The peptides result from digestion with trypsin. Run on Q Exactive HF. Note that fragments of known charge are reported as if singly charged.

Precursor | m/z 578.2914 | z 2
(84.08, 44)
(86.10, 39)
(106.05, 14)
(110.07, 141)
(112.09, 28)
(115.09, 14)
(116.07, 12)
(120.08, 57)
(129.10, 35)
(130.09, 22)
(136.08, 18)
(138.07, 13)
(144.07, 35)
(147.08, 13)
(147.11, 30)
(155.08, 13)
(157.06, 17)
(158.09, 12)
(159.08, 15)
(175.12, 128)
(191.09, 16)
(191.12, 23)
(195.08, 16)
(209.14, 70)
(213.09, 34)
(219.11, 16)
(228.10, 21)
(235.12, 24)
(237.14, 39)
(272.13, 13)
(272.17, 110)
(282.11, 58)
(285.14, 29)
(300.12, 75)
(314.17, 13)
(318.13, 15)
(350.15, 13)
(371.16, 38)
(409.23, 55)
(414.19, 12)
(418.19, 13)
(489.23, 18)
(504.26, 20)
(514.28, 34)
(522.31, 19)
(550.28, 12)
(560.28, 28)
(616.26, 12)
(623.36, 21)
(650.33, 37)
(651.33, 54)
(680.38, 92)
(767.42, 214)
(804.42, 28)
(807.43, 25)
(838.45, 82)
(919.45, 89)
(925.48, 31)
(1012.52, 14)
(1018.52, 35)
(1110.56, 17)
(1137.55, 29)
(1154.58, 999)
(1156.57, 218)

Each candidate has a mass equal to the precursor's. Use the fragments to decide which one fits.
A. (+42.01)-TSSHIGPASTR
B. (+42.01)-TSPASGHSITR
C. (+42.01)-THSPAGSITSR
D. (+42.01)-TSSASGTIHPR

D = (+42.01)-TSSASGTIHPR.

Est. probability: 99%
Fragment matches: y7 = 767.42 | imm(H) = 110.07 | y1 = 175.12 | y2 = 272.17 | y6 = 680.38 | y8 = 838.45 | b3-H2O = 300.12 | y3 = 409.23 | imm(L/I) = 86.10 | b4-H2O = 371.16 | b1 = 144.07 | b2-H2O = 213.09 | y9 = 925.48 | imm(R-NH3) = 112.09 | y5 = 623.36 | y4 = 522.31 | b3 = 318.13 | y10 = 1012.52 | b7-H2O = 616.26 | a1 = 116.07 | y1-NH3 = 158.09